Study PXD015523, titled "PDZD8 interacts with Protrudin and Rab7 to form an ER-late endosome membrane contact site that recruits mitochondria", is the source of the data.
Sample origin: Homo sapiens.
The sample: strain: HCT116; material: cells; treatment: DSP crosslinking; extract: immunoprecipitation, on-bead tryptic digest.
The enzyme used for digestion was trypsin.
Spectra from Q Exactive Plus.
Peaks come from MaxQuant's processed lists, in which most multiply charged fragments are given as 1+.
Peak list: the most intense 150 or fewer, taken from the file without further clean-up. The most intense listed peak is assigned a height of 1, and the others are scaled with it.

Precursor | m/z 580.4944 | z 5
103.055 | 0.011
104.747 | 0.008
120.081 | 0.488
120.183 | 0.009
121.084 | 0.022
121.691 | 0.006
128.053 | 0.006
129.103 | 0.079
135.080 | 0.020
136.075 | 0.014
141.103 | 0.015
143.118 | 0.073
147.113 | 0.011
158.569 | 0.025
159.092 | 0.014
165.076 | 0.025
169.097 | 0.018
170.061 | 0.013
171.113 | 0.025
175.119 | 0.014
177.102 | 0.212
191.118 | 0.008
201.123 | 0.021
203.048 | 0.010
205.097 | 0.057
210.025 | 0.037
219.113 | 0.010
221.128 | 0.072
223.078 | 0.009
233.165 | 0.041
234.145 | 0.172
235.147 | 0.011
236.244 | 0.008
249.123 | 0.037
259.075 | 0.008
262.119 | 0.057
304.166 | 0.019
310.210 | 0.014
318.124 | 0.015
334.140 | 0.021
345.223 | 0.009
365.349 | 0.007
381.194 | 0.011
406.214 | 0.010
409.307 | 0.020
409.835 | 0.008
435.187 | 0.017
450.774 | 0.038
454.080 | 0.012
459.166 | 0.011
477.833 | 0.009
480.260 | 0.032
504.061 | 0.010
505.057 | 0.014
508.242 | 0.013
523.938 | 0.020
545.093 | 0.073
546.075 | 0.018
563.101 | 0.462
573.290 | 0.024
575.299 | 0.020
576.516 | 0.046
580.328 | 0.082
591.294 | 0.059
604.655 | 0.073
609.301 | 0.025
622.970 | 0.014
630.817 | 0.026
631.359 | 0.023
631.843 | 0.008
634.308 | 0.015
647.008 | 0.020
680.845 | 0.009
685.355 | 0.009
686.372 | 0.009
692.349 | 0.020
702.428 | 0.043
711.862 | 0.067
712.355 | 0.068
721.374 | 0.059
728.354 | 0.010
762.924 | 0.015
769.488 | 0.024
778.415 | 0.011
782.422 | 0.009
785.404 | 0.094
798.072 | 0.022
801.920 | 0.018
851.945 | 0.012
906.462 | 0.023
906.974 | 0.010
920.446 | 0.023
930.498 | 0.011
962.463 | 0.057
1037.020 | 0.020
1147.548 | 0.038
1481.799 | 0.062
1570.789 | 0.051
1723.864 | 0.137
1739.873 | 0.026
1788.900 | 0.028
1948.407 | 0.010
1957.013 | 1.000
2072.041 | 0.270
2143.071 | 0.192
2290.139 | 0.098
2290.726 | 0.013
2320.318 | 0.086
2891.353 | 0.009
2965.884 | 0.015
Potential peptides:
#1 GFGFVTFADPASVDKVLGQPHHELDSK	very high
PTMs: none | Chemical formula: C132H196N34O40 | Theoretical neutral mass: 2897.4348 Da | Error: +0.3 ppm | From protein: RNA-binding protein Musashi homolog 2 (MSI2, Q96DH6) | Location: 63-89 | Taxon: Homo sapiens | Precursor neutral mass: 2897.436 Da
Marked peaks:
  120.081 imm(F)
  121.084 imm(F) iso1
  129.103 y1-H2O
  141.103 int(PA-CO)
  143.118 int(LG-CO)
  147.113 y1
  169.097 int(PA)
  171.113 int(LG)
  177.102 a2
  191.118 int(FA-CO)
  201.123 int(VT)
  205.097 b2
  219.113 int(FA)
  221.128 int(TF-CO)
  234.145 y2
  235.147 y2 iso1
  249.123 int(TF)
  262.119 b3
  304.166 int(GFV)
  334.140 int(FAD)
  435.187 int(TFAD)
  573.290 y5-H2O
  591.294 y5
  609.301 b6
  630.817 y11²⁺
  728.354 y6
  801.920 y14²⁺
  930.498 y17²⁺
  962.463 y8
  1147.548 y10
  1788.900 y16
  1957.013 y18
  2072.041 y19
  2143.071 y20
  2290.139 y21